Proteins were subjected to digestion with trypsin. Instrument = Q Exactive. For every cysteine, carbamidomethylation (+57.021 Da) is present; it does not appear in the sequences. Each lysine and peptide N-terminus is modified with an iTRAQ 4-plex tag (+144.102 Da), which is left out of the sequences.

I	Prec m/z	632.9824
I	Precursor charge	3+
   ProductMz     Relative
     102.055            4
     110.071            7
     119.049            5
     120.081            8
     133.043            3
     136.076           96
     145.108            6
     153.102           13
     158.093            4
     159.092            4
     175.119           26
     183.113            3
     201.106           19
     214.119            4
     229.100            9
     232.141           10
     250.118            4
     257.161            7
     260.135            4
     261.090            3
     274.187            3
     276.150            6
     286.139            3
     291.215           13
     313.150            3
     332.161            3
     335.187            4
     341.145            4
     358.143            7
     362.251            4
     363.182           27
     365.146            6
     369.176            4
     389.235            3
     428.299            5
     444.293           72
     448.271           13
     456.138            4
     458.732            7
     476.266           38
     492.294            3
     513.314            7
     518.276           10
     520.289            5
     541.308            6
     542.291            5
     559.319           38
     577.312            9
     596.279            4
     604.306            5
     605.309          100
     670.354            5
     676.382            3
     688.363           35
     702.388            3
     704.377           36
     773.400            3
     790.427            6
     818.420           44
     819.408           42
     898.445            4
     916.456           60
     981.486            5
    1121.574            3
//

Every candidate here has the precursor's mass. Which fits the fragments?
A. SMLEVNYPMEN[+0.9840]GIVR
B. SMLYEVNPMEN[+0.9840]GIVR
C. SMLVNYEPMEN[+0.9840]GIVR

A, namely SMLEVNYPMEN[+0.9840]GIVR. Count of matched b and y ions: 15 for A, 12 for B and 12 for C.

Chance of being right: 99%
What each peak is:
102.055 → Imm-E
136.076 → Imm-Y
145.108 → tag ion
158.093 → y1-NH3
175.119 → y1
201.106 → internal PM-CO
214.119 → internal VN
229.100 → internal PM
232.141 → b1
257.161 → y2-NH3
261.090 → internal ME
274.187 → y2
286.139 → internal N[+0.9840]GI
335.187 → a2
358.143 → internal PME
363.182 → b2
444.293 → y4
448.271 → a3
458.732 → y8²⁺
476.266 → b3
542.291 → y5-NH3
559.319 → y5
577.312 → a4
605.309 → b4
670.354 → y6-H2O
676.382 → a5
688.363 → y6
704.377 → b5
790.427 → a6
818.420 → b6
819.408 → y7
898.445 → y8-H2O
916.456 → y8
981.486 → b7